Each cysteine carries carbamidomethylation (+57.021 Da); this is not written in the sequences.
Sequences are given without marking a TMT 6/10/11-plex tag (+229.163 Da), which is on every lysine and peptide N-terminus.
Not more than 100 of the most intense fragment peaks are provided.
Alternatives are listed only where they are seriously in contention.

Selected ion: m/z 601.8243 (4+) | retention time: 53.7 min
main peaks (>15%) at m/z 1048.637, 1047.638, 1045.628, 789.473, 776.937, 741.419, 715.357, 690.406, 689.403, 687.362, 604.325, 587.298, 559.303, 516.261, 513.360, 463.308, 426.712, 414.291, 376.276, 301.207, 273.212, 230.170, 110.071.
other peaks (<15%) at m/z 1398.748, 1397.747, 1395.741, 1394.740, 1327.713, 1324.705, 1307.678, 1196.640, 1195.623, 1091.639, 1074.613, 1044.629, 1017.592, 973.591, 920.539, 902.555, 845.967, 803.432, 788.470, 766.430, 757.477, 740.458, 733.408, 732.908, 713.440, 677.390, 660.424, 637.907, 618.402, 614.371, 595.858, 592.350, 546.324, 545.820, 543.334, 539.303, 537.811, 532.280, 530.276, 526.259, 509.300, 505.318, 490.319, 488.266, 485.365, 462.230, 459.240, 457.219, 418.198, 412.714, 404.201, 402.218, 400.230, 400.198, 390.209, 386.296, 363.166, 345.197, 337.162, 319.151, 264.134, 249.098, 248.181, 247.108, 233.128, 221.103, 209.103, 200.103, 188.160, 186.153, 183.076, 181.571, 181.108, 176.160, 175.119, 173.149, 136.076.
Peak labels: [(376.28, "y1 +K"), (505.32, "y2 +E"), (618.40, "y3 +L"), (1091.64, "y7"), (546.32, "y7++"), (595.86, "y8++ +V"), (677.39, "y9++ +Y"), (741.42, "y10++ +Q"), (776.94, "y11++ +A"), (687.36, "y17+++"), (345.20, "b1 +D"), (402.22, "b2 +G"), (459.24, "b3 +G"), (516.26, "b4 +G"), (587.30, "b5 +A"), (715.36, "b6 +Q"), (426.71, "b7++ +H"), (462.23, "b8++ +A"), (526.26, "b9++ +Q"), (757.48, "y4-NH3"), (920.54, "y5-NH3"), (1017.59, "y6-NH3"), (509.30, "y6-NH3++"), (1074.61, "y7-NH3"), (537.81, "y7-NH3++"), (732.91, "y10-NH3++"), (418.20, "b7-NH3++"), (488.27, "a4"), (559.30, "a5"), (181.11, "int. HA-CO"), (200.10, "int. AQ"), (209.10, "int. HA"), (337.16, "int. AQH"), (363.17, "int. AQY"), (110.07, "imm(H)"), (136.08, "imm(Y)"), (230.17, "whole tag"), (733.41, "y10-NH3++ iso1")]
Peptide call: DGGGAQHAQYVGPYRLEK (firm)
PTMs: only the fixed ones; Calculated mass: 2403.2701 Da; Precursor mass error: -0.8 ppm; Share of listed intensity explained: 54%; Cleavages seen: 14 of 17; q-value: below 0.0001; Organism: Mus musculus; Residues the ladder does not order: G12-R15

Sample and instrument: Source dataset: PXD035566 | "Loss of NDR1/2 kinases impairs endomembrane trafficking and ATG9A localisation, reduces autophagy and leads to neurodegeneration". Taxon: Mus musculus. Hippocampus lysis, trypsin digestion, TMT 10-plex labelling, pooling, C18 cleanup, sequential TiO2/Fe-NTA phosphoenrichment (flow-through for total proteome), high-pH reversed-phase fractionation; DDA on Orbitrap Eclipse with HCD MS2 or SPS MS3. Sample details: strain: C57BL/6J background; material: hippocampus; time: postnatal day 20; extract: total proteome (phospho-enrichment flow-through), high-pH reversed-phase fraction; tmt mix: 5 control and 5 Ndr1/2 double knockout hippocampi; fraction: high-pH fraction 4. The peptides result from digestion with trypsin. Data were collected with HCD fragmentation on Orbitrap Eclipse.